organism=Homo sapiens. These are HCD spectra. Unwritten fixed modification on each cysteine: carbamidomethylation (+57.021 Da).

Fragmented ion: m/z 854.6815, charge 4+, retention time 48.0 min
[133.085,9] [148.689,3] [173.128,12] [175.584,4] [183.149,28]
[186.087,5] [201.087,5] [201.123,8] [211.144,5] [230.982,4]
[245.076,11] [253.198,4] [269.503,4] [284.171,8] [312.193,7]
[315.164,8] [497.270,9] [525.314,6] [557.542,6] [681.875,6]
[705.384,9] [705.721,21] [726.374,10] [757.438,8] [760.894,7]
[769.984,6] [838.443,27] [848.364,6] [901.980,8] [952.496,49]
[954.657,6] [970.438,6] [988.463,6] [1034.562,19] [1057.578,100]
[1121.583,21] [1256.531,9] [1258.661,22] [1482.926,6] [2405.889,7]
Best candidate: TVNSLSAAEDEGQPITFAVQVHSPVPSEAGIHK
Confidence: fairly confident
PTMs: none | Calculated monoisotopic mass: 3414.7056 Da | Bond coverage: 12 of 32 | Neutral mass: 3414.697 Da
Ions assigned: 1057.58 is y20++, 952.50 is y18++, 183.15 is int. PI-CO, 838.44 is y8, 1258.66 is y12, 705.72 is y20+++ 13C, 1121.58 is y11, 1034.56 is y10, 173.13 is a2, 245.08 is int. ED, 726.37 is b8-H2O, 497.27 is b5-H2O, 705.38 is y20+++, 201.12 is b2, 315.16 is b3, 284.17 is y2, 901.98 is y17++, 312.19 is int. PIT, 970.44 is b10-H2O, 525.31 is y5, 988.46 is b10, 186.09 is int. GQ, 201.09 is int. AE, 211.14 is int. PI